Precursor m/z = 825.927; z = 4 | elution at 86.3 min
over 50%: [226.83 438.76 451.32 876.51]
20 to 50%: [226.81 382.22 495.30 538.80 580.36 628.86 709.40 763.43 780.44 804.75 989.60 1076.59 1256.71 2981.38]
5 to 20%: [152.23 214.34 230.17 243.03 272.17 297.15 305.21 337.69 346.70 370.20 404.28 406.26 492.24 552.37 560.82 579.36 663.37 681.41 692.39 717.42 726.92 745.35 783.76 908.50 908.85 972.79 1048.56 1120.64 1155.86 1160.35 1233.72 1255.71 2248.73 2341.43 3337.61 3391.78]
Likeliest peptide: [TMTpro]-TQTGALIMIFDSADGAADAAPAQAEEK[TMTpro]
Estimated probability: 0.99
Alternative assignments: -
Elemental formula: C130[13C]14H232N32[15N]4O49S; Calculated monoisotopic mass: 3299.6841 Da; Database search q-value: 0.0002; Neutral mass: 3299.679 Da
Fragment matches: 297.15 -> PAQ internal, 305.21 -> cleaved tag, 406.26 -> b1, 451.32 -> y1, 538.80 -> y7(2+), 580.36 -> y2, 692.39 -> b4, 709.40 -> y3, 763.43 -> b5, 780.44 -> y4, 876.51 -> b6, 908.50 -> y5, 989.60 -> b7, 1076.59 -> y7, 1120.64 -> b8, 1233.72 -> b9

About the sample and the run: Digestion was done with trypsin. The instrument was Orbitrap Fusion Lumos.